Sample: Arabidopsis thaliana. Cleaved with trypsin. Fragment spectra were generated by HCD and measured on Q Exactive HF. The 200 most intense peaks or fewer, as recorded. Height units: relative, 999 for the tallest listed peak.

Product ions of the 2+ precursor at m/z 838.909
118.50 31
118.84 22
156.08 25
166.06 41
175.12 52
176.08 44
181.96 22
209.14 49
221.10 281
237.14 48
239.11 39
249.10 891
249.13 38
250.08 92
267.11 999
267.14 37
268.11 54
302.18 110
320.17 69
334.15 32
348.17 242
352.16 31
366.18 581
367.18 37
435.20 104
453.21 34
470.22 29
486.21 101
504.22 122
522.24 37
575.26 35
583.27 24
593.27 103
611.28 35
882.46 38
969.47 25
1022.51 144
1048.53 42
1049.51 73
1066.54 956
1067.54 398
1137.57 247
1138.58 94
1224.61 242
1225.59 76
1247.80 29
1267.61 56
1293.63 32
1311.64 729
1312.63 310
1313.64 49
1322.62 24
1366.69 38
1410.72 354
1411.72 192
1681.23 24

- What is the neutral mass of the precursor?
  1675.803 Da = 2 × (m/z − 1.00728).

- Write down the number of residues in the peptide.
  Residue count: 16.

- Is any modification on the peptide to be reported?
  No modification to report.

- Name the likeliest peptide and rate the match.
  {"EHVSSAPSTTTTTTTR": 0.99}

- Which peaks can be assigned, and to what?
  175.12 y1, 209.14 int HV-CO, 237.14 int HV, 239.11 a2, 249.10 b2-H2O, 267.11 b2, 268.11 b2 iso1, 348.17 b3-H2O, 366.18 b3, 367.18 b3 iso1, 435.20 b4-H2O, 453.21 b4, 522.24 b5-H2O, 593.27 b6-H2O, 611.28 b6, 882.46 y8, 1048.53 y10-H2O, 1049.51 y10-NH3, 1066.54 y10, 1067.54 y10 iso1, 1137.57 y11, 1138.58 y11 iso1, 1224.61 y12, 1293.63 y13-H2O, 1311.64 y13, 1312.63 y13 iso1, 1313.64 y13 iso2, 1410.72 y14, 1411.72 y14 iso1